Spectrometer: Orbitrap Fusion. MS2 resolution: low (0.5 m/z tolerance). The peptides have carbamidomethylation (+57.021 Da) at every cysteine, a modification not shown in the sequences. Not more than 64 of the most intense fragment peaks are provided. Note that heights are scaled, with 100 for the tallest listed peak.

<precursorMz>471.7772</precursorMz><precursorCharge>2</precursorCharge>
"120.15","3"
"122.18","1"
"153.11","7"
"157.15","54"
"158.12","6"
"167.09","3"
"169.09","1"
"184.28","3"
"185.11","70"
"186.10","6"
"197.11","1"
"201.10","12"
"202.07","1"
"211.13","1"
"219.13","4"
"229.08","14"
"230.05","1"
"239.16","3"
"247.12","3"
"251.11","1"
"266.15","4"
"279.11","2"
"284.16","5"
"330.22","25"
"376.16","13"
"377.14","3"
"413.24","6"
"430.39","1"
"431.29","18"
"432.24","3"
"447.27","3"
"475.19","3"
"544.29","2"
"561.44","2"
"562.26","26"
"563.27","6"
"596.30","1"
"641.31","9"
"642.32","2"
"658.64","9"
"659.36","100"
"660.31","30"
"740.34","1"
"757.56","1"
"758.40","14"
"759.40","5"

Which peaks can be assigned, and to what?
431.29 -> y3 | 562.26 -> y4 | 659.36 -> y5 | 330.22 -> y5 2+ | 413.24 -> y3-H2O | 641.31 -> b6-H2O | 157.15 -> a2 | 185.11 -> y1 or b2 | 758.40 -> y6 or b7 | 120.15 -> imm. F | 432.24 -> y3 M+1 | 563.27 -> y4 M+1 | 660.31 -> y5 M+1

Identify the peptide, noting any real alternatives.
ALVPMFVR[+10.0083]
Chance of being right: 99%
Other possibilities: none

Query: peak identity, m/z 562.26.
At m/z 562.26: y4, corresponding to the last 4 residues (MFVR), charge 1+.